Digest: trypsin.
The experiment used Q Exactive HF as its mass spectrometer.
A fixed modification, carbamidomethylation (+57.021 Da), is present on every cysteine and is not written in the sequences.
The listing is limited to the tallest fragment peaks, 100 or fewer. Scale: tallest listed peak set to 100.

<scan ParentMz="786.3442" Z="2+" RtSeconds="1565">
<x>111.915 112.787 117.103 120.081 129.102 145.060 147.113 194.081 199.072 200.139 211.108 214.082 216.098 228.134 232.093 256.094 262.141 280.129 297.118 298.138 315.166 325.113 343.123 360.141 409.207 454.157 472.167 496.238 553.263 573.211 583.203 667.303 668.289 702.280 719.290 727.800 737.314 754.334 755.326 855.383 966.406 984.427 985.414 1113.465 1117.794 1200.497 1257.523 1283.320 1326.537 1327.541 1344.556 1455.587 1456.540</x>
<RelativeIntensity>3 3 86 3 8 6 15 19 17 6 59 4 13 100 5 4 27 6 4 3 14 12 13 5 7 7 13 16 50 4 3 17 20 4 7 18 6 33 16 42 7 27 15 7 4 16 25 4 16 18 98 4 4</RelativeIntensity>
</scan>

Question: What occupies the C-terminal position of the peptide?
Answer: K, lysine.

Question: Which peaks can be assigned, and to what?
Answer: 147.113 y1 +K | 262.141 y2 +D | 409.207 y3 +F | 496.238 y4 +S | 553.263 y5 +G | 667.303 y6 +N | 754.334 y7 +S | 855.383 y8 +T | 984.427 y9 +E | 1113.465 y10 +E | 1200.497 y11 +S | 1257.523 y12 +G | 1344.556 y13 +S | 228.134 b2 +VQ | 315.166 b3 +S | 129.102 y1-18 | 737.314 y7-17 | 966.406 y9-18 | 1326.537 y13-18 | 1327.541 y13-17 | 1455.587 y14-17 | 727.800 y14-18^2 | 211.108 b2-17 | 298.138 b3-17 | 200.139 a2 | 145.060 internal-SG | 214.082 internal-SGS-18 | 216.098 internal-QS | 232.093 internal-SGS | 360.141 internal-EET | 120.081 imm. F

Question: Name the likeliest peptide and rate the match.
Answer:
- VQSGSEETSNGSFDK | 0.99

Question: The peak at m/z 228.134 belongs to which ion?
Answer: m/z: 228.134 | Ion: b2 | Description: the first 2 residues (VQ), charge 1+

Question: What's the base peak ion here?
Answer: The ion observed at m/z 228.134 is b2. It represents the first 2 residues (VQ), charge 1+.